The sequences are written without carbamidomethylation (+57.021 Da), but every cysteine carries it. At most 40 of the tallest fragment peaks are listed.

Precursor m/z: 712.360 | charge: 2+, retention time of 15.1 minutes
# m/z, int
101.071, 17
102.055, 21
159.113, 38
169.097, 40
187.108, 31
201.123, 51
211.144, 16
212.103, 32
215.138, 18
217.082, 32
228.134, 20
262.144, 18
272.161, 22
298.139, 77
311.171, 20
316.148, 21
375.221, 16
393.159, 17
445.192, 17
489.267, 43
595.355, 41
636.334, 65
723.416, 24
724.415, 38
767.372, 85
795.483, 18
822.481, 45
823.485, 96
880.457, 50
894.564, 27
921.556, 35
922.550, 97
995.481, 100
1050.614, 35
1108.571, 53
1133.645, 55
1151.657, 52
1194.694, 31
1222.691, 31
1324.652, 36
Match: VSELDIMFNLDK
How sure: confident
Formula: C63H102N14O21S | Calculated mass: 1422.7065 Da | Explained intensity: 49% | Neutral mass: 1422.705 Da | Order taken from the database: D11-K12
Matched peaks: y8 at 995.48; y6 at 767.37; b3-H2O at 298.14; y5 at 636.33; y9 at 1108.57; y7 at 880.46; y4 at 489.27; b2-H2O at 169.10; a2 at 159.11; y11 at 1324.65; internal SE at 217.08; b2 at 187.11; immonium E at 102.06; b3 at 316.15; internal NL at 228.13; y2 at 262.14; internal MFN at 393.16; internal SELD at 445.19; y3 at 375.22

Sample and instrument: The enzyme used for digestion was trypsin. MS instrument: Orbitrap Fusion Lumos.